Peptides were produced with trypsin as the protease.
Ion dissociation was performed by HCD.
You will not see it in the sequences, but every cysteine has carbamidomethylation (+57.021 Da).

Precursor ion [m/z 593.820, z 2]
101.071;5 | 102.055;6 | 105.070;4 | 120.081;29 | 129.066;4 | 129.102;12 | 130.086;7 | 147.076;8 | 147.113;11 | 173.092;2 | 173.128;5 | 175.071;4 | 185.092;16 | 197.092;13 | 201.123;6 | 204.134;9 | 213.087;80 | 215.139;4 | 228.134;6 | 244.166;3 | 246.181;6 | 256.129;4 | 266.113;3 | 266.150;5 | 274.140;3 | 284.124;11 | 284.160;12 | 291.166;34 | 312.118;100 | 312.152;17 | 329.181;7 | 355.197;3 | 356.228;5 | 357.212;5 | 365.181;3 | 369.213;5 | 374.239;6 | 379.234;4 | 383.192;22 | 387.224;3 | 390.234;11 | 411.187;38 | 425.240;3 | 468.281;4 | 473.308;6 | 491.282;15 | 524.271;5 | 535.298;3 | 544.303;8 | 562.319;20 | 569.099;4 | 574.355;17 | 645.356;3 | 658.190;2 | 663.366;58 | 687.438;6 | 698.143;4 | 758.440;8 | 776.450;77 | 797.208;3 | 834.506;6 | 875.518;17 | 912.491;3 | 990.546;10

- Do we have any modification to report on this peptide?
  Yes, it has acetylation on the N-terminus.

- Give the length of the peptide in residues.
  Its length is 12 residues.

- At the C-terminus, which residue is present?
  K = lysine.

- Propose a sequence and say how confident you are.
  (+42.01)-GPDVLTATVSGK (99%)

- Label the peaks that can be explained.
  147.11 y_1 | 204.13 y_2 | 291.17 y_3 | 390.23 y_4 | 491.28 y_5 | 562.32 y_6 | 663.37 y_7 | 776.45 y_8 | 875.52 y_9 | 990.55 y_10 | 544.30 y_11 2+ | 197.09 b_2 | 312.12 b_3 | 411.19 b_4 | 524.27 b_5 | 129.10 y_1-H2O | 130.09 y_1-NH3 | 274.14 y_3-NH3 | 645.36 y_7-H2O | 758.44 y_8-H2O | 535.30 y_11-H2O 2+ | 284.12 a_3 | 383.19 a_4 | 173.09 int(TA) | 173.13 int(TV-CO) | 185.09 int(PD-CO) | 201.12 int(TV) | 213.09 int(PD) | 215.14 int(LT) | 387.22 int(LTAT) | 425.24 int(PDVL)

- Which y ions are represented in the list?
  y1, y2, y3, y4, y5, y6, y7, y8, y9, y10 and y11.

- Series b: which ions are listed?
  b2, b3, b4 and b5.

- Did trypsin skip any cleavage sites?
  None.